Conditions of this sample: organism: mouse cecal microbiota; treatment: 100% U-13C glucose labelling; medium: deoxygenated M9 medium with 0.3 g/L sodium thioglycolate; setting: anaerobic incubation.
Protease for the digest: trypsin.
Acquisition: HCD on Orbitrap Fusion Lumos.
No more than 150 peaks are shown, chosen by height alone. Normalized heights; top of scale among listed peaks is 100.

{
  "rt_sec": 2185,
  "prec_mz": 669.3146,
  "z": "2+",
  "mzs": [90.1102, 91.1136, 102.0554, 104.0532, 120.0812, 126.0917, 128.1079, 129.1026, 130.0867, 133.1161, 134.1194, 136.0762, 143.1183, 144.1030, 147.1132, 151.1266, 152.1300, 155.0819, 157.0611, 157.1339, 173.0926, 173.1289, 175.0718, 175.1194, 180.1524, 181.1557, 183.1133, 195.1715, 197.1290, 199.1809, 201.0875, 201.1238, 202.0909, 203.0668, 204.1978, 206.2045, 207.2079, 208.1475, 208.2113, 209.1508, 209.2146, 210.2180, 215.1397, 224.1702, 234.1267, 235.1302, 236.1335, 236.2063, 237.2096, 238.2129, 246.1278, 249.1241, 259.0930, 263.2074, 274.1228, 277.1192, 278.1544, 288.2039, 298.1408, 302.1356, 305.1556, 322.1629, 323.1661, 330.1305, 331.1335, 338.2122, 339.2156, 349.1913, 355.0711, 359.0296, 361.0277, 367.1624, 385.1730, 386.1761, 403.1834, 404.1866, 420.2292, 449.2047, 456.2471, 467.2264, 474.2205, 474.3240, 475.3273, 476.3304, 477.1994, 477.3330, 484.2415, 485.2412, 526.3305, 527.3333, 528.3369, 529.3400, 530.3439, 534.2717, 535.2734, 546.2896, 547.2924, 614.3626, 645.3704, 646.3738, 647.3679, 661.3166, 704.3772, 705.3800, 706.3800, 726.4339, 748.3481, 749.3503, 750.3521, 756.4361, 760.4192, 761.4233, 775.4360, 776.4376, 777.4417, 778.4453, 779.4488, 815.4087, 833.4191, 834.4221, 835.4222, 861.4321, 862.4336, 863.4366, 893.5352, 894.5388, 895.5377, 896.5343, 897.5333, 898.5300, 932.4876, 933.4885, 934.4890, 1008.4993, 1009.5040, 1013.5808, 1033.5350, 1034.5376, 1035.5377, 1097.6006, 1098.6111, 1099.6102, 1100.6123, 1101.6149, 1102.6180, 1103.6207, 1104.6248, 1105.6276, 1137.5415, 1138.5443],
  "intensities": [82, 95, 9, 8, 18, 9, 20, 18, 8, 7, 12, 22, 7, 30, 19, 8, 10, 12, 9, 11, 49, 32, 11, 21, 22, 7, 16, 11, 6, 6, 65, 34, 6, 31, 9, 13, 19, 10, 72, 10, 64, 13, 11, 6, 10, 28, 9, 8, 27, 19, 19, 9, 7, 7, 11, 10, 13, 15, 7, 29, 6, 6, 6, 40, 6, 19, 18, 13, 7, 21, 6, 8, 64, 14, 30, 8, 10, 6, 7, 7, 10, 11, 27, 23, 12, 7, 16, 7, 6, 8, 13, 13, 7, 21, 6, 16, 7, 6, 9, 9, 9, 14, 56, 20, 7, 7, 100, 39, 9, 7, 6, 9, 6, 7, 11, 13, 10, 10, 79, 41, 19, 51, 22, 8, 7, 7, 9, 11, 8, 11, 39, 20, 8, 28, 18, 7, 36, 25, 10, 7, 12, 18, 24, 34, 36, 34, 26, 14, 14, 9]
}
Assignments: y1 +R (175.1194) | y2 +I (288.2039) | y4 +EE (546.2896) | y5 +D (661.3166) | y6 +S (748.3481) | y7 +I (861.4321) | y8 +F (1008.4993) | y9 +E (1137.5415) | b2 +AE (201.0875) | b3 +E (330.1305) | b4 +F (477.1994) | a2 (173.0926) | a3 (302.1356) | a4 (449.2047) | immonium E (102.0554) | immonium F (120.0812) | b2 13C (202.0909) | b3 13C (331.1335) | y4 13C (547.2924) | y6 13C (749.3503) | y6 13C2 (750.3521) | y7 13C (862.4336) | y7 13C2 (863.4366) | y8 13C (1009.5040) | y9 13C (1138.5443)
Possible peptides: {"AEEFISDEEIR": 0.99}
PTMs: none
Calculated monoisotopic mass: 1336.6147 Da
Error: -0.0 ppm
Intensity explained: 22%
Bond coverage: 8 of 10
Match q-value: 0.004
Peptide ends: one end was not made by the enzyme
Residues whose order the peaks leave open: A1-E2